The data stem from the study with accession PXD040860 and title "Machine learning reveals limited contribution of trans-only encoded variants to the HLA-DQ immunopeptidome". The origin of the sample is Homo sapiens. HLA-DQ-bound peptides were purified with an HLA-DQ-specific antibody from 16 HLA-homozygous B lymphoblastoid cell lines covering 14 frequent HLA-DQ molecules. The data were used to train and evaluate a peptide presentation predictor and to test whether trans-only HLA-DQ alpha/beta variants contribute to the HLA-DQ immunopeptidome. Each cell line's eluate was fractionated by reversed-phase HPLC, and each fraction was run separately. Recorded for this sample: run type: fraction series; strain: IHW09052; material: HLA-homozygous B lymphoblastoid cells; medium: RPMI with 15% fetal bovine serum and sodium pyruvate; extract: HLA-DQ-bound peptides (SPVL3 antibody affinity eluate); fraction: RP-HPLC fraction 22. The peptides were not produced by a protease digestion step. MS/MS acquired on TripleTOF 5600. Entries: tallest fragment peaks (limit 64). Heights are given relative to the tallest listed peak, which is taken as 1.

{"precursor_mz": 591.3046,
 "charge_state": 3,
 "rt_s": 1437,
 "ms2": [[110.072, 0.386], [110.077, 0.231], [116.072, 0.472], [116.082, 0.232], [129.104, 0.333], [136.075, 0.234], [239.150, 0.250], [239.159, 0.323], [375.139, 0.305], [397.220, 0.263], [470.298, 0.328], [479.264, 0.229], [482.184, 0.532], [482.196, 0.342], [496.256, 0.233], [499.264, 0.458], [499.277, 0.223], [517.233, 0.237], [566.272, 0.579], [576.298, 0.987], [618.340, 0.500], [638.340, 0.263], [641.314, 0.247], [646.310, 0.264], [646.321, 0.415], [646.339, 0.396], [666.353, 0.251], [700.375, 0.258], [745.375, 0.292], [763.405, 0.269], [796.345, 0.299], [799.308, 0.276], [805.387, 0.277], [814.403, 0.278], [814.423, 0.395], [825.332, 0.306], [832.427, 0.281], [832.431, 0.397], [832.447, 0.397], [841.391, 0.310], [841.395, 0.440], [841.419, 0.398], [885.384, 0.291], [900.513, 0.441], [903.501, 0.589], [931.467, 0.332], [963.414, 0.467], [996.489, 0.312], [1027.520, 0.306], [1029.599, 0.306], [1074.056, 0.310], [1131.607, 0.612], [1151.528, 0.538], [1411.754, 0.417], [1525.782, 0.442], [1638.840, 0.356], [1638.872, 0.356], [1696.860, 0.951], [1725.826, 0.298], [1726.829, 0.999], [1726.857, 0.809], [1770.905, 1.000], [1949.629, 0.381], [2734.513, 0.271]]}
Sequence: NDRIFVSVTNEHLID
Posterior probability: 99%
Monoisotopic mass: 1770.8901 Da; Intensity explained: 18%; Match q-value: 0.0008; From protein: Tumor necrosis factor ligand superfamily member 10 (TNFSF10, P50591); Location: 253-267; Protein's organism: Homo sapiens; Measured neutral mass: 1770.892 Da
Marked peaks:
841.40,y7
1027.52,y9
499.26,b4
646.34,b5
832.43,b7
1525.78,b13
763.41,b13^2
1638.87,b14
479.26,y4-18
814.42,b7-18
618.34,a5
110.07,Imm-H